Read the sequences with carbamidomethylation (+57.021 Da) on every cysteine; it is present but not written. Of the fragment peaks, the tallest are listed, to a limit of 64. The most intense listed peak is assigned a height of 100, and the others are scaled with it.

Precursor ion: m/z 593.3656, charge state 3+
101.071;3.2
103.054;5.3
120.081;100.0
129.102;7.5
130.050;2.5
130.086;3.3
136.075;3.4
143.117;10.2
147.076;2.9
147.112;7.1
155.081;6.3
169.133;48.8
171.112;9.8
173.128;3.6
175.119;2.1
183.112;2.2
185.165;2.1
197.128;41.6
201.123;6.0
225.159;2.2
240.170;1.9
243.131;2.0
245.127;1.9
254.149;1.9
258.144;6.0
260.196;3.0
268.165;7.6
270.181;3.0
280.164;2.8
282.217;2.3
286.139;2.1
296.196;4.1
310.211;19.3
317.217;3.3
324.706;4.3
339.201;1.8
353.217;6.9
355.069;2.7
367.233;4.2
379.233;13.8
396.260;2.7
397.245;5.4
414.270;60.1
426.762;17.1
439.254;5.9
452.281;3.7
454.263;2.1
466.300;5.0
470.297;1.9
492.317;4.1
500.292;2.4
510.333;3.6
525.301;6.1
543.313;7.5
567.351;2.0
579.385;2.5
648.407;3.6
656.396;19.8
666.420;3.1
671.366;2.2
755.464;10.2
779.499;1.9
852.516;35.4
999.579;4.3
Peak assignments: 120.081: immonium F | 129.102: y1-H2O | 130.086: y1-NH3 | 143.117: a2 | 147.112: y1 | 155.081: PG internal | 169.133: VP-CO internal | 171.112: b2 | 173.128: IS-CO internal | 183.112: IS-H2O internal | 197.128: VP internal | 201.123: IS internal | 243.131: IE internal | 245.127: FP internal | 254.149: GVP internal | 260.196: y2 | 268.165: PGL internal | 270.181: b3 | 296.196: VPV internal | 310.211: PVI internal | 317.217: y3 | 353.217: GVPV internal | 367.233: b4 | 396.260: y4-H2O | 397.245: y4-NH3 | 414.270: y4 | 426.762: y8++ | 439.254: PVIE internal | 466.300: b5 | 500.292: y9++ | 525.301: y5-H2O | 543.313: y5 | 579.385: b6 | 648.407: b7-H2O | 656.396: y6 | 666.420: b7 | 755.464: y7 | 779.499: b8 | 852.516: y8 | 999.579: y9
Interpretation: LGVPVISLFPVIEPGLK (secure, 99%)
Formula: C87H144N18O21
Monoisotopic mass: 1777.0753 Da
Precursor mass error: -0.2 ppm
Explained intensity: 86%
Bond coverage: 15 of 16
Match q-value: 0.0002
Measured neutral mass: 1777.075 Da
Residues whose order the peaks leave open: L1-G2

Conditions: The sample was digested using trypsin. Mass spectrometer Q Exactive HF, fragmentation HCD.